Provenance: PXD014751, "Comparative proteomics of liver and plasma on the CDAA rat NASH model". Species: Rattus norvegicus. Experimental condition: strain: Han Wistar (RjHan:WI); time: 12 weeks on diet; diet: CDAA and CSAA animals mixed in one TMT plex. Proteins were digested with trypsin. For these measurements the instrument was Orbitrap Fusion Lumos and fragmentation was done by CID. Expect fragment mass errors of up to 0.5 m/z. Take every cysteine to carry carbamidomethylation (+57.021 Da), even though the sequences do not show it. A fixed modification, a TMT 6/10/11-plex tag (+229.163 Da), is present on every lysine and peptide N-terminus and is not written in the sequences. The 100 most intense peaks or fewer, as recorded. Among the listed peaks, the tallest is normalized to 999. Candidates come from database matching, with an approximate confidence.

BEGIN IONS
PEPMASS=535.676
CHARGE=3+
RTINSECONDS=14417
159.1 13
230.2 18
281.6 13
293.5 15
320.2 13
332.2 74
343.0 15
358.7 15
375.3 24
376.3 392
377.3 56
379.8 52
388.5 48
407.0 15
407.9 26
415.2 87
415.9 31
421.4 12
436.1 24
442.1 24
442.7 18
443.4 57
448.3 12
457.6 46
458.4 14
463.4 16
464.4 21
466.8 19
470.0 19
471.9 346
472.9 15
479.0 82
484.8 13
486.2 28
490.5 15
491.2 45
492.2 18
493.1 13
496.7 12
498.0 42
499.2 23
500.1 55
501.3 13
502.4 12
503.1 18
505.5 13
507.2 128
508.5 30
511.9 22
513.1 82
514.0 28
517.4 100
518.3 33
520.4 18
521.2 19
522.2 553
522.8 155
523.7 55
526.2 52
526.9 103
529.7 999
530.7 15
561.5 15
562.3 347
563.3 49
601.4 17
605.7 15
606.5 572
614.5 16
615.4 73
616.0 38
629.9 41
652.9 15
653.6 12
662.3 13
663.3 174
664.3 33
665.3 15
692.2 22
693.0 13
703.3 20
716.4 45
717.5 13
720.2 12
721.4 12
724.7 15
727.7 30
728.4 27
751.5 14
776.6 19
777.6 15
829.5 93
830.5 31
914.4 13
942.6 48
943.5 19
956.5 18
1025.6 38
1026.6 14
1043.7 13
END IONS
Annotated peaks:
376.3,y1 +K
562.3,y3 +DA
663.3,y4 +T
332.2,y4²⁺
829.5,b3 +ELK
415.2,b3²⁺
942.6,b4 +I
471.9,b4²⁺
522.2,b5²⁺ +T
1025.6,b5-H2O
606.5,b7-H2O²⁺
529.7,prec-H2O³⁺
377.3,y1+i
563.3,y3+i
664.3,y4+i
830.5,b3+i
943.5,b4+i
1026.6,b5-H2O+i
Putative peptide: ELKITDAK [0.95]
Elemental formula: C64[13C]12H132N13[15N]3O20 | Cleavages seen: 4 of 7 | Protein match: Transcriptional regulator ATRX (Atrx, A0A8I6GFB1) | Species: Rattus norvegicus | Precursor neutral mass: 1604.006 Da | Residues the ladder does not order: E1-K3, D6-A7